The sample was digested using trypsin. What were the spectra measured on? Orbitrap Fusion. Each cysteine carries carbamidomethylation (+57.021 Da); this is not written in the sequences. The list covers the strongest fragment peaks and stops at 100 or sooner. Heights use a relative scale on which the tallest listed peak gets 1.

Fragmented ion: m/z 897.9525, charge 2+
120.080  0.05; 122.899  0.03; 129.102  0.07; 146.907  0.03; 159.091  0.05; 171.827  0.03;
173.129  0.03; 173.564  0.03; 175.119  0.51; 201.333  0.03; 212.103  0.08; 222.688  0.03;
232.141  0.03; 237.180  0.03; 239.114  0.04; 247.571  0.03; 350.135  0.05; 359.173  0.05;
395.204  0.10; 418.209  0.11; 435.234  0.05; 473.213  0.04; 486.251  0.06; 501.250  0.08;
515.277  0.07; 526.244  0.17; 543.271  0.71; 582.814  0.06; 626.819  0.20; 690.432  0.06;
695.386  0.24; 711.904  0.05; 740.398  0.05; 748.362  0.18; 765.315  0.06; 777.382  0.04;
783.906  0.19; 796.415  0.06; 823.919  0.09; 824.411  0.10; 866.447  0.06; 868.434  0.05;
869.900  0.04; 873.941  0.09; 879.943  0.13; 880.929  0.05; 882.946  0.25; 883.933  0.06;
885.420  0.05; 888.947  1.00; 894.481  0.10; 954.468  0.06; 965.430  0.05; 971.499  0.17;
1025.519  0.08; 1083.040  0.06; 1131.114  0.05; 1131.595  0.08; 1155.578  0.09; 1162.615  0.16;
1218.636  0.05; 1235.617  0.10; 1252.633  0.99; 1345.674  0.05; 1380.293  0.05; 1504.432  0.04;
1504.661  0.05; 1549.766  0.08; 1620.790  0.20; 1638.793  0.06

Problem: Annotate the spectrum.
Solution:
| m/z | ion |
|---|---|
| 175.119 | y1+ +R |
| 777.382 | y6+ |
| 971.499 | y8+ +PP |
| 486.251 | y8++ |
| 1155.578 | y10+ +PS |
| 1252.633 | y11+ +P |
| 626.819 | y11++ |
| 740.398 | y13++ +AR |
| 783.906 | y14++ +S |
| 543.271 | b5+ |
| 824.411 | b8+ +PPS |
| 1131.595 | b11+ +PPL |
| 1218.636 | b12+ +S |
| 1620.790 | b15+ +SWE |
| 473.213 | y3-NH3+ |
| 954.468 | y8-NH3+ |
| 1235.617 | y11-NH3+ |
| 1549.766 | y14-NH3+ |
| 823.919 | y15-NH3++ |
| 526.244 | b5-NH3+ |
| 501.250 | b10-NH3++ |
| 515.277 | a5+ |
| 796.415 | a8+ |
| 888.947 | prec-H2O++ |
| 159.091 | imm(W) |

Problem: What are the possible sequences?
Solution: MPSARPPSPPLSSWER - near certain

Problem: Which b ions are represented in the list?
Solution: b5, b8, b11, b12 and b15.

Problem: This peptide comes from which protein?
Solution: Kinesin-like protein KIF1C (KIF1C, O43896), residues 908 to 923.

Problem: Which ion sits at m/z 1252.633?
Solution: The ion observed at m/z 1252.633 is y11+. It represents the last 11 residues (PPSPPLSSWER), charge 1+.